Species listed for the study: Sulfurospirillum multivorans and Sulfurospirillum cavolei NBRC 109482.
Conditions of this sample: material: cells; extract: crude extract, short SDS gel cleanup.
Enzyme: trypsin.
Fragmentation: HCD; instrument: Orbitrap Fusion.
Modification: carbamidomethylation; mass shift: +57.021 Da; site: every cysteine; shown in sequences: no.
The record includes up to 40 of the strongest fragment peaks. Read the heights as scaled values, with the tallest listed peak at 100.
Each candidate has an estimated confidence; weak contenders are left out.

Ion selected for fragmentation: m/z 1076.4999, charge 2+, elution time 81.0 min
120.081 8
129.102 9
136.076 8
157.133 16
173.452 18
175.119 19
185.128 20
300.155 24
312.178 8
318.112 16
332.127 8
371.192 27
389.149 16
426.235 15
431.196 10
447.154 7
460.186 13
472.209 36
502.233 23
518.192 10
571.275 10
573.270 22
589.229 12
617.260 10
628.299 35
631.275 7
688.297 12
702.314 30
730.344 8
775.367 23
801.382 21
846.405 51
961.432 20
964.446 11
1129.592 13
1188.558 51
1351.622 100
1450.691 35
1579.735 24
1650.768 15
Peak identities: 175.119 -> y1 +R, 312.178 -> y2 +H, 472.209 -> y3 +C, 571.275 -> y4 +V, 628.299 -> y5 +G, 775.367 -> y6 +F, 846.405 -> y7 +A, 961.432 -> y8 +D, 1188.558 -> y10 +IN, 1351.622 -> y11 +Y, 1450.691 -> y12 +V, 1579.735 -> y13 +E, 1650.768 -> y14 +A, 185.128 -> b2 +AL, 371.192 -> b4 +AD, 502.233 -> b5 +M, 573.270 -> b6 +A, 702.314 -> b7 +E, 801.382 -> b8 +V, 964.446 -> b9 +Y, 157.133 -> a2, 300.155 -> int. LAD, 318.112 -> int. ADM, 332.127 -> int. MAE, 389.149 -> int. ADMA, 431.196 -> int. LADM, 447.154 -> int. DMAE, 120.081 -> immonium F, 136.076 -> immonium Y
Candidate peptides:
1) ALADMAEVYINDAFGVCHR 0.98
Bonds covered: 15 of 18 | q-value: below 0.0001 | Protein: Phosphoglycerate kinase (pgk, A0AA86DXC1) | Observed mass: 2150.985 Da | Stretches of unproven order: A1-L2, A3-D4, I10-N11